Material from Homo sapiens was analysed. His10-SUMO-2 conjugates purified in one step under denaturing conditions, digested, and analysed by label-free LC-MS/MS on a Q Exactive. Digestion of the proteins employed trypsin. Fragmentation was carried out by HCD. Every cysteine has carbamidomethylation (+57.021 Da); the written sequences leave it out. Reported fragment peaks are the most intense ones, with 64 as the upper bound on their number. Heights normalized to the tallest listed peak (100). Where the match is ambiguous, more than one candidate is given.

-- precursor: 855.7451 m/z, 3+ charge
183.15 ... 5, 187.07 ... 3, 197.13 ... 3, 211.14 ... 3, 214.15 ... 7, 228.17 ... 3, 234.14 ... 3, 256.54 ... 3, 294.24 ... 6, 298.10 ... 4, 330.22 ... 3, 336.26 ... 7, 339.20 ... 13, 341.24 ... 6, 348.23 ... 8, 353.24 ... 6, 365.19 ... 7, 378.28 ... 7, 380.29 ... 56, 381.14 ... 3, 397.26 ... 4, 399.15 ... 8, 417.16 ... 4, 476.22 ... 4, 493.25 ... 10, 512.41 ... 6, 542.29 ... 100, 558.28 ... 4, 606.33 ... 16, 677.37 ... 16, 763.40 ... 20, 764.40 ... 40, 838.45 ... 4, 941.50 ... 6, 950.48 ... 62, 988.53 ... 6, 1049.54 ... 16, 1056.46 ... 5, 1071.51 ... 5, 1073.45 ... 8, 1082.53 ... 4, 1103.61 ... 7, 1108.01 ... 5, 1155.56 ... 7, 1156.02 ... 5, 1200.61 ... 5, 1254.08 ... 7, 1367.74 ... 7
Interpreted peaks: 234.14 = y2; 365.19 = y3; 493.25 = y4; 606.33 = y5; 677.37 = y6; 764.40 = y7; 950.48 = y8; 1049.54 = y9; 187.07 = b2; 417.16 = b4; 1073.45 = b10; 476.22 = y4-NH3; 298.10 = b3-H2O; 399.15 = b4-H2O; 339.20 = int PLQ
Plausible peptides: {"EGETPLQCASLNSQVWSALQMSK via the M+1 peak": "90%"}
Modifications: only the fixed ones; Formula: C108H174N30O38S2; Calculated mass: 2563.2047 Da; Bond coverage: 11 of 22; From protein: Histone-lysine N-methyltransferase EHMT1 (EHMT1, Q9H9B1); Measured neutral mass: 2564.213 Da (M+1 peak); Stretches of unproven order: E1-G2, E3-T4, P5-S10, L11-Q14, S22-K23